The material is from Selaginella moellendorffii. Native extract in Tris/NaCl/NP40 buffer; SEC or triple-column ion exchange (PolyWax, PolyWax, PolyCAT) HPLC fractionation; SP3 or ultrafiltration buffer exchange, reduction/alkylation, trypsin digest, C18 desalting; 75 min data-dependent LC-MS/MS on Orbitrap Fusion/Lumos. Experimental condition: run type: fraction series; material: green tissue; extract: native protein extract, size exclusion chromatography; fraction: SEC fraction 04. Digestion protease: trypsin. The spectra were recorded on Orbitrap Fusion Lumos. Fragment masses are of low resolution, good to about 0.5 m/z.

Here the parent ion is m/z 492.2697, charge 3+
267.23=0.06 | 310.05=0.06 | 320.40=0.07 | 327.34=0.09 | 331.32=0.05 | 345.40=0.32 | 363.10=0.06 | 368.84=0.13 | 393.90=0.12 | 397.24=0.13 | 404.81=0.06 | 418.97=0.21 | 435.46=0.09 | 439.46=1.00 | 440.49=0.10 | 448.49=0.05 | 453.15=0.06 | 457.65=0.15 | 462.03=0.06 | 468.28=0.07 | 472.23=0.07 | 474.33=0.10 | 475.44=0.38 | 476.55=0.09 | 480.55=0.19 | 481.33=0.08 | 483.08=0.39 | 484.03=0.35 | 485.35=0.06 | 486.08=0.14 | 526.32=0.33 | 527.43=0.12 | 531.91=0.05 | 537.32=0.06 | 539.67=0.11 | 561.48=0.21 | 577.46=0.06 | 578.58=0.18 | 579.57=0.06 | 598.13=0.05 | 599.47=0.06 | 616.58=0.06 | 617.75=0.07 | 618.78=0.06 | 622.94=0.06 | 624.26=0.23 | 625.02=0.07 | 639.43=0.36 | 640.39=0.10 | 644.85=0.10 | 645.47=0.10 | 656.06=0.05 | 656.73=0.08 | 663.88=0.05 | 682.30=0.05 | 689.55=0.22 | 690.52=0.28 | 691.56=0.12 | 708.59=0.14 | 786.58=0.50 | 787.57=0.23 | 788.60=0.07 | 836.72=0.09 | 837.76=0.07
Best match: KVVYAQFLESYK (firm, 99%)
Mods: none; Elemental formula: C71H107N15O19; Precursor error: +0.3 ppm; Explained intensity: 37%; Cleavages seen: 6 of 11; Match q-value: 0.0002; Observed mass: 1473.787 Da
What each peak is: 397.24 y3; 526.32 y4; 639.43 y5; 786.58 y6; 393.90 y6++; 327.34 b3; 561.48 b5; 689.55 b6; 345.40 b6++; 836.72 b7; 418.97 b7++; 475.44 b8++; 527.43 y4 isotope; 640.39 y5 isotope; 787.57 y6 isotope